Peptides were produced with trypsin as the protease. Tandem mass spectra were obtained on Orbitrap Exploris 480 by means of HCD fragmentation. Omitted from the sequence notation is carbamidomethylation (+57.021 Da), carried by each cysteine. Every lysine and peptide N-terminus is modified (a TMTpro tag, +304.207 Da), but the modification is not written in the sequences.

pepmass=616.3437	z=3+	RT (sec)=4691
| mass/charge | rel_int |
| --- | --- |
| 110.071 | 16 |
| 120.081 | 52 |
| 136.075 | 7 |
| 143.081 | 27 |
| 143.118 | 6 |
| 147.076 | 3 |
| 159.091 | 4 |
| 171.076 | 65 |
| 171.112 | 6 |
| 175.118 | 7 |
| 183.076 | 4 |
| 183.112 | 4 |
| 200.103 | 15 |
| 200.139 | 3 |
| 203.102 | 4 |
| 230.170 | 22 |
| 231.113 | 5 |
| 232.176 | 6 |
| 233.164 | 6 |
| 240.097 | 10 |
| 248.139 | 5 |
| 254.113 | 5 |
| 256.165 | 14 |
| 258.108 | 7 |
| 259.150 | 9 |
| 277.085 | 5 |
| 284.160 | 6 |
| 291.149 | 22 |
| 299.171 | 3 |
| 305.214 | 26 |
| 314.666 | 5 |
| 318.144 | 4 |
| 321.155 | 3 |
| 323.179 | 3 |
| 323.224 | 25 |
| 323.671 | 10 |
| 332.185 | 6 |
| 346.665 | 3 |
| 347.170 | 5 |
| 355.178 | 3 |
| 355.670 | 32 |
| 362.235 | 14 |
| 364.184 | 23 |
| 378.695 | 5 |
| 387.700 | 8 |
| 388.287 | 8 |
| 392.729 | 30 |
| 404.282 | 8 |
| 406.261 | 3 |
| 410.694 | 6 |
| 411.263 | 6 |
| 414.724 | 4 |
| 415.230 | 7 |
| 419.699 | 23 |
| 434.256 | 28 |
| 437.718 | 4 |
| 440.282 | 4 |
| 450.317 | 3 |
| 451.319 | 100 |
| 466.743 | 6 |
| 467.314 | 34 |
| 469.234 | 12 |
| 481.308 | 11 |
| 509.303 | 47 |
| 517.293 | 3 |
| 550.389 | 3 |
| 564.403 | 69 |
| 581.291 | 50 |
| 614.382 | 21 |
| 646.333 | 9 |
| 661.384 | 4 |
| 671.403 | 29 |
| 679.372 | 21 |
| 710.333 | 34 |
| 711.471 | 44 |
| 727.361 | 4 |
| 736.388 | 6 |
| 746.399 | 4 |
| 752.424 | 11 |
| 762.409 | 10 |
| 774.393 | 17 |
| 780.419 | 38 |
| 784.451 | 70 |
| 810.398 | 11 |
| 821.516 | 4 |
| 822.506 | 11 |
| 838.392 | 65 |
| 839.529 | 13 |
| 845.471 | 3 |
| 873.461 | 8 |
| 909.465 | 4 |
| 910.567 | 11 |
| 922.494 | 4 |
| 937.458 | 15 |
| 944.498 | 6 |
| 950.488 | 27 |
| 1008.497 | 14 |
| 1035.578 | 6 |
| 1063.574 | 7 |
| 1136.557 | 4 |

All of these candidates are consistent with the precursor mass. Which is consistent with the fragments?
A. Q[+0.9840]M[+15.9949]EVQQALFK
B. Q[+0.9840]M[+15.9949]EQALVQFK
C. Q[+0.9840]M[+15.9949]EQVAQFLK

Answer C: Q[+0.9840]M[+15.9949]EQVAQFLK. Ion matches (b and y): 8 for A, 5 for B and 12 for C.

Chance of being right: 99%
Interpreted peaks:
mz,ion
451.319,y1
564.403,y2
711.471,y3
839.529,y4
910.567,y5
434.256,b1
581.291,b2
710.333,b3
838.392,b4
937.458,b5
1008.497,b6
1136.557,b7
821.516,y4-H2O
822.506,y4-NH3
517.293,b2-CH4SO
646.333,b3-CH4SO
774.393,b4-CH4SO
873.461,b5-CH4SO
944.498,b6-CH4SO
406.261,a1
810.398,a4
909.465,a5
299.171,internal QVA
347.170,internal AQF
120.081,imm. F
305.214,tag ion